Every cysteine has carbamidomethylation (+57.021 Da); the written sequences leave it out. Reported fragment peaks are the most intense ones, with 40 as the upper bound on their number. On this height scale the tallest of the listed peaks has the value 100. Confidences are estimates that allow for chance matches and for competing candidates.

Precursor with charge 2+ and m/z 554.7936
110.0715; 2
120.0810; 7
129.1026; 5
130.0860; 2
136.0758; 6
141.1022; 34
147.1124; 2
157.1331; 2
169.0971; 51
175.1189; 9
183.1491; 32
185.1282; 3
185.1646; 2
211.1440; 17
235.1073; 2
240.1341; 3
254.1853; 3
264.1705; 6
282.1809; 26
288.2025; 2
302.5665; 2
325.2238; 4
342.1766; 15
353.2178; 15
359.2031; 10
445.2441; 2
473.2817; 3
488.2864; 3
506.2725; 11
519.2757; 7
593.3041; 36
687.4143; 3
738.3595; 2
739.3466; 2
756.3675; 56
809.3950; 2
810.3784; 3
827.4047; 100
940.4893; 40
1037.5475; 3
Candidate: APIAYSFPSR, probability 99%
Modified residues: none
Elemental formula: C52H77N13O14
Calculated mass: 1107.5713 Da
Precursor error: +1.2 ppm
Explained intensity: 94%
Backbone bonds with an ion: 8 of 9
Protein: Oxidoreductase YrbE (GEV33_010010, A0A8J6HFN3)
Observed mass: 1107.573 Da
Residues the ladder does not order: P8-S9
Peak identities:
mz,ion
175.1189,y1
359.2031,y3
506.2725,y4
593.3041,y5
756.3675,y6
827.4047,y7
940.4893,y8
1037.5475,y9
519.2757,y9++
169.0971,b2
282.1809,b3
353.2178,b4
342.1766,y3-NH3
738.3595,y6-H2O
739.3466,y6-NH3
809.3950,y7-H2O
810.3784,y7-NH3
264.1705,b3-H2O
141.1022,a2
254.1853,a3
325.2238,a4
157.1331,int. IA-CO
183.1491,int. PI-CO
185.1282,int. IA
211.1440,int. PI
235.1073,int. AY
445.2441,int. PIAY
120.0810,immonium F
136.0758,immonium Y

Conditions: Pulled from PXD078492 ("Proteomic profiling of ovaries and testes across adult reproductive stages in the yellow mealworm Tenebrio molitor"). Origin (species): Tenebrio molitor. Experimental condition: material: ovary; time: 1 days post-eclosion. The enzyme used for digestion was trypsin. Setup: Q Exactive HF, HCD.